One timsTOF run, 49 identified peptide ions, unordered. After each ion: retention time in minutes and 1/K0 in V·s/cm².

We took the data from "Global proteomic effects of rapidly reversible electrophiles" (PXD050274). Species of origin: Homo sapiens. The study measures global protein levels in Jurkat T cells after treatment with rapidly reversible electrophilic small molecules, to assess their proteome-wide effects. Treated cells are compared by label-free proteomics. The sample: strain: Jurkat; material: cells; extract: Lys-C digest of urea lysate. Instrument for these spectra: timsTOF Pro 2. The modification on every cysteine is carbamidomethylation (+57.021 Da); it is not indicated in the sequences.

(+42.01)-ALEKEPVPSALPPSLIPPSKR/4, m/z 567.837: 32.9 min, 1/K0 0.816
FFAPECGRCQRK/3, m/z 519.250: 18.1 min, 1/K0 0.790
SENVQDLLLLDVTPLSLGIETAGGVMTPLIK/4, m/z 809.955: 54.2 min, 1/K0 1.047
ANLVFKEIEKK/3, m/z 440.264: 24.1 min, 1/K0 0.726
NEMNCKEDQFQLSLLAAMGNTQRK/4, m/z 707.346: 37.6 min, 1/K0 0.930
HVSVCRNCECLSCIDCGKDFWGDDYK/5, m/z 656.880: 30.2 min, 1/K0 0.902
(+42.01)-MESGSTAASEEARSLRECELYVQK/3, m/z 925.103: 32.2 min, 1/K0 1.112
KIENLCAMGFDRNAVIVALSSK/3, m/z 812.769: 38.6 min, 1/K0 0.976
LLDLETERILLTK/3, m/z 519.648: 38.1 min, 1/K0 0.818
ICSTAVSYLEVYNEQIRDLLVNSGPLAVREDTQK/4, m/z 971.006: 49.7 min, 1/K0 1.146
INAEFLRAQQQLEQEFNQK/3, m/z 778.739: 38.7 min, 1/K0 0.917
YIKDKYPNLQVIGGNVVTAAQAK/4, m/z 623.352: 32.3 min, 1/K0 0.939
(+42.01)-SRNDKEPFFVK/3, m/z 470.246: 26.3 min, 1/K0 0.794
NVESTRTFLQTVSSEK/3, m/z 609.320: 29.7 min, 1/K0 0.853
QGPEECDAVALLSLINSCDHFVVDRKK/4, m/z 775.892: 43.4 min, 1/K0 0.950
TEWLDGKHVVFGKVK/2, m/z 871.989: 27.4 min, 1/K0 1.104
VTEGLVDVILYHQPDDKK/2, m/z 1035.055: 35.9 min, 1/K0 1.261
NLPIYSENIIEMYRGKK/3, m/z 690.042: 35.7 min, 1/K0 0.900
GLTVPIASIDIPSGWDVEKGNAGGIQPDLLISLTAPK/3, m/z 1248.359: 51.7 min, 1/K0 1.175
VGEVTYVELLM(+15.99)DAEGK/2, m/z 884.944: 42.3 min, 1/K0 1.112
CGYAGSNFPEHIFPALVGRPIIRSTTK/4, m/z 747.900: 36.9 min, 1/K0 0.982
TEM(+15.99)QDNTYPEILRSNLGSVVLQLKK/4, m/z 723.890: 40.9 min, 1/K0 0.965
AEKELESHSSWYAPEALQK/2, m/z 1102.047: 27.0 min, 1/K0 1.203
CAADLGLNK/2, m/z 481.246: 21.8 min, 1/K0 0.827
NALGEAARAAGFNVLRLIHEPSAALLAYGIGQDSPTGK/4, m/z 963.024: 49.5 min, 1/K0 0.989
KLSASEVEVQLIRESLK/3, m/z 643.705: 35.2 min, 1/K0 0.945
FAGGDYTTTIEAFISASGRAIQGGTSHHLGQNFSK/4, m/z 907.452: 45.4 min, 1/K0 1.087
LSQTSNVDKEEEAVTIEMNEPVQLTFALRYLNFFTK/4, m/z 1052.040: 54.1 min, 1/K0 1.014
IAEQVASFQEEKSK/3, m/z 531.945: 22.1 min, 1/K0 0.854
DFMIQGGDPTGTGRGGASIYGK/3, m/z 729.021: 30.6 min, 1/K0 0.906
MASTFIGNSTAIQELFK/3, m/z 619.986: 46.1 min, 1/K0 0.884
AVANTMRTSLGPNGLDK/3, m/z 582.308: 25.0 min, 1/K0 0.822
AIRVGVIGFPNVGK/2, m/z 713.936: 35.2 min, 1/K0 1.010
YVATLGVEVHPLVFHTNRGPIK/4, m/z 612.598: 32.1 min, 1/K0 0.882
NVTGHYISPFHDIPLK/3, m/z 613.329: 31.5 min, 1/K0 0.844
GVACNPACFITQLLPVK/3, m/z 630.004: 50.8 min, 1/K0 0.859
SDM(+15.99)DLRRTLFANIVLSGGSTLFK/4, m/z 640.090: 46.2 min, 1/K0 0.890
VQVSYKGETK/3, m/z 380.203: 16.1 min, 1/K0 0.718
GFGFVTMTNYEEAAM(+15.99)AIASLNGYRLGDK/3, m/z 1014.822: 50.2 min, 1/K0 1.195
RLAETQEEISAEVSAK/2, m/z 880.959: 24.7 min, 1/K0 1.097
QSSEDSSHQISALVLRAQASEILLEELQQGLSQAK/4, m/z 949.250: 50.8 min, 1/K0 1.137
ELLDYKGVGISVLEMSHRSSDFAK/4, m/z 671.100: 38.0 min, 1/K0 0.931
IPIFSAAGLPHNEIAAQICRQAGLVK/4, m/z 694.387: 40.3 min, 1/K0 0.961
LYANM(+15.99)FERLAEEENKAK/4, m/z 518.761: 28.9 min, 1/K0 0.813
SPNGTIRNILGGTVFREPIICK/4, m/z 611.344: 38.2 min, 1/K0 0.905
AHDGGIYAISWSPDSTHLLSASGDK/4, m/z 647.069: 36.1 min, 1/K0 0.905
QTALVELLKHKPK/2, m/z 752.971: 26.5 min, 1/K0 1.075
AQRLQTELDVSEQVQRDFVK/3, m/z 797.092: 32.6 min, 1/K0 1.021
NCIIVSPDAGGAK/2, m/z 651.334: 24.8 min, 1/K0 0.926